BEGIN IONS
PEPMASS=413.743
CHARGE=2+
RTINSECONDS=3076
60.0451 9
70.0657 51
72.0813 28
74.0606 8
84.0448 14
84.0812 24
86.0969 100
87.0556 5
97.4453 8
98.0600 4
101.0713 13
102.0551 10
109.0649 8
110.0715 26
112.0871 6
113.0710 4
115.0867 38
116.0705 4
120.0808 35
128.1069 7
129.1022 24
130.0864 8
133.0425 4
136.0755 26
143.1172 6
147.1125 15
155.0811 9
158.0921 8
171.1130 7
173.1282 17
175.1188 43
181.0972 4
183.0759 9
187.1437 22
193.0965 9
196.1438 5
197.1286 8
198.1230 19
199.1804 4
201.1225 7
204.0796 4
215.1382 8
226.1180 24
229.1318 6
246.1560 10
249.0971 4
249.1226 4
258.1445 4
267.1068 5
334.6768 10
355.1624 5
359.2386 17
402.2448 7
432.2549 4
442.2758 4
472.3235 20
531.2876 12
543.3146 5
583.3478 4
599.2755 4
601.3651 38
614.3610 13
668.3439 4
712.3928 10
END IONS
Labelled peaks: a1 (70.0657), E-H2O immonium (84.0448), L/I immonium (86.0969), b1 (98.0600), Q immonium (101.0713), E immonium (102.0551), R-NH3 immonium (112.0871), y1-NH3 (158.0921), y1 (175.1188), a2 (198.1230), b2 (226.1180), y2-NH3 (229.1318), y2 (246.1560), b3 (355.1624), y3 (359.2386), y4 (472.3235), y5 (601.3651), y6-NH3 (712.3928)
Rank 1: [Delta:H(2)C(2)]-AQEILAR
Estimated confidence: fairly high, 90%
Next best: none found
Theoretical neutral mass: 825.4709 Da | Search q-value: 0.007 | Protein match: Sodium/potassium-transporting ATPase subunit alpha-3 (Atp1a3, Q6PIC6) | Protein positions: 58-64 | Observed mass: 825.471 Da

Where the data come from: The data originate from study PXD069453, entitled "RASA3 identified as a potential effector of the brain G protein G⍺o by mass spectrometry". Biological source: Mus musculus. Sample conditions: material: whole brain lysate immunoprecipitate; treatment: anti-Gαo IP, GDP; dose: 100 µM nucleotide; extract: gel plug in-gel tryptic digest. Cleavage enzyme: trypsin. Instrument and fragmentation method: Q Exactive Plus, HCD.